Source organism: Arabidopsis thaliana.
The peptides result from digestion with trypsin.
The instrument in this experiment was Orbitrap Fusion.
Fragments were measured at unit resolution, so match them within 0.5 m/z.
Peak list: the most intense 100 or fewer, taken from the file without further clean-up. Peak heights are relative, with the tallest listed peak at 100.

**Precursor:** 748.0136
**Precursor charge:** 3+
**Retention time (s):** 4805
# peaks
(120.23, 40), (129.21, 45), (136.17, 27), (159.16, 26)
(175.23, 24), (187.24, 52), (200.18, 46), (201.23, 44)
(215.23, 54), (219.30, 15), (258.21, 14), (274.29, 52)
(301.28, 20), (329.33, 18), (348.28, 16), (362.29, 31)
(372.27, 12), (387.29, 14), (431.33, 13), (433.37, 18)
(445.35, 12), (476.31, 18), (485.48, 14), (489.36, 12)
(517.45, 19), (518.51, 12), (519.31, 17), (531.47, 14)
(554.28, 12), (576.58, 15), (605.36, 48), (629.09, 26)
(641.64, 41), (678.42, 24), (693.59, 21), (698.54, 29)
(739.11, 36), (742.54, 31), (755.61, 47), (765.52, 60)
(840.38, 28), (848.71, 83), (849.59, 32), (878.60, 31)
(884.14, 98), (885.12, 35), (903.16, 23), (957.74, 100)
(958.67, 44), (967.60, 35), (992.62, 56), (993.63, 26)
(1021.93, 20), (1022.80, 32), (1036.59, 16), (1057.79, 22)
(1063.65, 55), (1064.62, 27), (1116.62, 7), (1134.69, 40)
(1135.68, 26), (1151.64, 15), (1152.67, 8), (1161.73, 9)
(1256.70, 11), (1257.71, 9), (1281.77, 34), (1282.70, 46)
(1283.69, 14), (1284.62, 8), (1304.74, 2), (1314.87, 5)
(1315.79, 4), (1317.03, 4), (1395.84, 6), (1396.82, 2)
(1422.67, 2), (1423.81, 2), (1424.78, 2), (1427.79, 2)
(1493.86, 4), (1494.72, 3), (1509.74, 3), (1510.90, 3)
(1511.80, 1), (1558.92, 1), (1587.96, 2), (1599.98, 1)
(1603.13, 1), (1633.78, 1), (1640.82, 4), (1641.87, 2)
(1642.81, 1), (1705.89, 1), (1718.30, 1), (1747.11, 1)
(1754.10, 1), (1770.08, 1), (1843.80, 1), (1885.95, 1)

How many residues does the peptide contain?
It has 19 residues.

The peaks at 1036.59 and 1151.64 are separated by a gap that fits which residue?
Difference 115.05, in line with aspartate (D) (residue mass 115.03).

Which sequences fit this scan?
GAAEFAWNIMDFKEDQDVR
Estimated confidence: 0.99

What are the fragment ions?
120.23 immonium F, 129.21 b_2, 159.16 immonium W, 175.23 y_1, 200.18 b_3, 274.29 y_2, 301.28 a_4, 329.33 b_4, 372.27 y_3-NH3, 445.35 y_7++, 476.31 b_5, 517.45 y_4, 576.58 y_9++, 641.64 y_10++, 698.54 y_11++, 755.61 y_12++, 848.71 y_13++, 884.14 y_14++, 957.74 y_15++, 1021.93 y_16++, 1036.59 y_8, 1057.79 y_17++, 1151.64 y_9, 1152.67 y_9 13C, 1282.70 y_10, 1283.69 y_10 13C, 1395.84 y_11, 1396.82 y_11 13C, 1509.74 y_12, 1510.90 y_12 13C